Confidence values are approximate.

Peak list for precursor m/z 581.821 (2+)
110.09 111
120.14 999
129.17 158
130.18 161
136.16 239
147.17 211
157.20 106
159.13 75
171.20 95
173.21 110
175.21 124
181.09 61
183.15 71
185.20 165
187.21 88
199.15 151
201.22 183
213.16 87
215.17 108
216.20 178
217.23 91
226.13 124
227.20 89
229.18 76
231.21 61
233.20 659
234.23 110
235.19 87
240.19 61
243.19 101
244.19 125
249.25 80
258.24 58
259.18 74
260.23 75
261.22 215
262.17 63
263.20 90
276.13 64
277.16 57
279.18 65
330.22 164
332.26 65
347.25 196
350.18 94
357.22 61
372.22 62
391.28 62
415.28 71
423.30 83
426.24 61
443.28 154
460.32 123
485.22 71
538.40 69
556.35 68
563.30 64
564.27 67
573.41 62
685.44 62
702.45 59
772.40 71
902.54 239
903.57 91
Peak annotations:
129.17,y1-18
130.18,y1-17
147.17,y1
233.20,a2
243.19,b2-18
258.24,y2-18
259.18,y2-17
261.22,b2
276.13,y2
330.22,y3-17
332.26,b3
347.25,y3
443.28,b4-18 or y4-17
460.32,y4
556.35,y5-17
702.45,y6
902.54,y8
903.57,y8+i
Leading candidate: FLAEEIIAEK (confidence 0.99)
Modified residues: none
Intensity explained: 36%
Protein: Complement component 1 Q subcomponent-binding protein, mitochondrial (413762, A0A7M7R724)
Taxon: Apis mellifera
Order not fixed by the main ion series: F1-L2, E5-I6

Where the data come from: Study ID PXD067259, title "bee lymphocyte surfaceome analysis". In terms of species, the sample is from Apis mellifera. Experimental condition: material: hemocytes; extract: cell-surface tryptic shaving peptides. Proteolysis was carried out with trypsin. Spectra were acquired by HCD fragmentation; the instrument was Orbitrap Exploris 240. Expect fragment mass errors of up to 0.5 m/z.